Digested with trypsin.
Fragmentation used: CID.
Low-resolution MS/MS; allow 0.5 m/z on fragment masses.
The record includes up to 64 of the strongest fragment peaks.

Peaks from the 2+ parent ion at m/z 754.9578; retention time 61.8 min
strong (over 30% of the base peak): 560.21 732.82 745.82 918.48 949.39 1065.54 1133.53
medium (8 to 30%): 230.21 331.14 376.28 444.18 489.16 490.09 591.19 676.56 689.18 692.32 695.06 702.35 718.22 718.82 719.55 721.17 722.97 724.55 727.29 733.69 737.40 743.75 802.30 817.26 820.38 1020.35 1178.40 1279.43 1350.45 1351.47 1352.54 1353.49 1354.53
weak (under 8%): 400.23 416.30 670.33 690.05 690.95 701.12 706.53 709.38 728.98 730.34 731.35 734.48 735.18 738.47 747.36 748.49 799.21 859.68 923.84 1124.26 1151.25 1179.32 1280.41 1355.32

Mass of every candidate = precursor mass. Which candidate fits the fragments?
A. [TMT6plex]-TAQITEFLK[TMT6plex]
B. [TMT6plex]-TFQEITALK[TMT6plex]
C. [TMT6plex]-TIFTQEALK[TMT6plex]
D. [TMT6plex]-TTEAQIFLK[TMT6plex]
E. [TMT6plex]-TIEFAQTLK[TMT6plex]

The answer is [TMT6plex]-TIFTQEALK[TMT6plex], option C. A count of matched b and y ions gives 7 for A, 9 for B, 16 for C, 6 for D and 9 for E.

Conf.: very high
Explained peaks: 331.14: b1; 376.28: y1; 400.23: y5-H2O²⁺; 416.30: a2; 444.18: b2; 489.16: y2; 490.09: y2+i; 560.21: y3; 591.19: b3; 689.18: y4; 690.05: y4+i; 692.32: b4; 745.82: precursor-H2O²⁺; 802.30: b5-H2O; 817.26: y5; 820.38: b5; 918.48: y6; 949.39: b6; 1020.35: b7; 1065.54: y7; 1133.53: b8; 1178.40: y8; 1179.32: y8+i